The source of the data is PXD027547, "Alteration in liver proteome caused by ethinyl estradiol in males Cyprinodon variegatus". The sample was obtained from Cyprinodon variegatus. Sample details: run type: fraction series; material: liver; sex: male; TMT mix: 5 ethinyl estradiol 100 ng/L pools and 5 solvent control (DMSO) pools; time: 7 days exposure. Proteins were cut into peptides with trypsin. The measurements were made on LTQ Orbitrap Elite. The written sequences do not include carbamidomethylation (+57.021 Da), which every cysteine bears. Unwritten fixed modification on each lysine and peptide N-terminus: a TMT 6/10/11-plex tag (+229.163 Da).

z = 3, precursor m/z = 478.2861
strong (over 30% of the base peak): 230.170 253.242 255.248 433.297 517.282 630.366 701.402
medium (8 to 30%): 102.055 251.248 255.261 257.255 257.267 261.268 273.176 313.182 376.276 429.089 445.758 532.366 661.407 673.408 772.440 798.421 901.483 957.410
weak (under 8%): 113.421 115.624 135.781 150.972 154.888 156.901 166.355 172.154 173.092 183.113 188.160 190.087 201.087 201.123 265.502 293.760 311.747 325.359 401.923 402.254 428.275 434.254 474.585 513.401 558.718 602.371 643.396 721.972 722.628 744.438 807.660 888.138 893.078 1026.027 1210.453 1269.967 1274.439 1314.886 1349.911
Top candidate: TADLAAEVGK
Certainty: 99%
Chemical formula: C57[13C]8H111N13[15N]2O20
Calculated mass: 1431.8339 Da
Error: +1.8 ppm
Labelled peaks:
* 102.055 = immonium E
* 173.092 = internal AE-CO
* 201.087 = internal AE
* 230.170 = intact tag
* 376.276 = y1
* 402.254 = b2
* 433.297 = y2
* 517.282 = b3
* 532.366 = y3
* 602.371 = a4
* 630.366 = b4
* 643.396 = y4-H2O
* 661.407 = y4
* 673.408 = a5
* 701.402 = b5
* 772.440 = b6
* 901.483 = b7